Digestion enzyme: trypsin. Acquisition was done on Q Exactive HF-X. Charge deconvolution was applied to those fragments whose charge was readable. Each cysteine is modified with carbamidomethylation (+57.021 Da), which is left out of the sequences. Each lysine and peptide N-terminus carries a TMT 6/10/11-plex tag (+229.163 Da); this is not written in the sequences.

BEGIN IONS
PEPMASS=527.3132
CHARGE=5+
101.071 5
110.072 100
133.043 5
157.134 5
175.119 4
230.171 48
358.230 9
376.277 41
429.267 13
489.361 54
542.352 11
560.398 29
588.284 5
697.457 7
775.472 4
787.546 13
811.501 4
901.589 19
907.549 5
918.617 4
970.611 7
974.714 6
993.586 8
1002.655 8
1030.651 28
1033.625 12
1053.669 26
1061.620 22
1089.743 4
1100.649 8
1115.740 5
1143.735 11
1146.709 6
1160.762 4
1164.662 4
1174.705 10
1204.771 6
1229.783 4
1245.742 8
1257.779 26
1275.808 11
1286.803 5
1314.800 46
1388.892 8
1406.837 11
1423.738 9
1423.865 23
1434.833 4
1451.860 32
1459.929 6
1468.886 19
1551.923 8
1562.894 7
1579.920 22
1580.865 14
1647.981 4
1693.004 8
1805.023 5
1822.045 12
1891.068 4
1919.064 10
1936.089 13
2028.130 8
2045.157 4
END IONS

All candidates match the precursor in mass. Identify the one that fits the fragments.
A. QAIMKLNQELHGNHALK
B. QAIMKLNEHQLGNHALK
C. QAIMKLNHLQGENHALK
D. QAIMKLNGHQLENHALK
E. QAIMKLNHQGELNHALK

Option: D; peptide: QAIMKLNGHQLENHALK. b and y ions matched to peaks: 13 for A, 13 for B, 14 for C, 17 for D and 14 for E.

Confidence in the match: near certain, 99%
Peak annotations:
| m/z | ion |
|---|---|
| 376.277 | y1 +K |
| 489.361 | y2 +L |
| 560.398 | y3 +A |
| 697.457 | y4 +H |
| 811.501 | y5 +N |
| 358.230 | b1 +Q |
| 429.267 | b2 +A |
| 542.352 | b3 +I |
| 1030.651 | b5 +MK |
| 1143.735 | b6 +L |
| 1257.779 | b7 +N |
| 1314.800 | b8 +G |
| 1451.860 | b9 +H |
| 1579.920 | b10 +Q |
| 1693.004 | b11 +L |
| 1822.045 | b12 +E |
| 1936.089 | b13 +N |
| 1164.662 | y8-NH3 |
| 1434.833 | b9-NH3 |
| 1562.894 | b10-NH3 |
| 1805.023 | b12-NH3 |
| 1919.064 | b13-NH3 |
| 1002.655 | a5 |
| 1115.740 | a6 |
| 1229.783 | a7 |
| 1286.803 | a8 |
| 1423.865 | a9 |
| 1551.923 | a10 |
| 101.071 | immonium Q |
| 110.072 | immonium H |
| 230.171 | cleaved tag |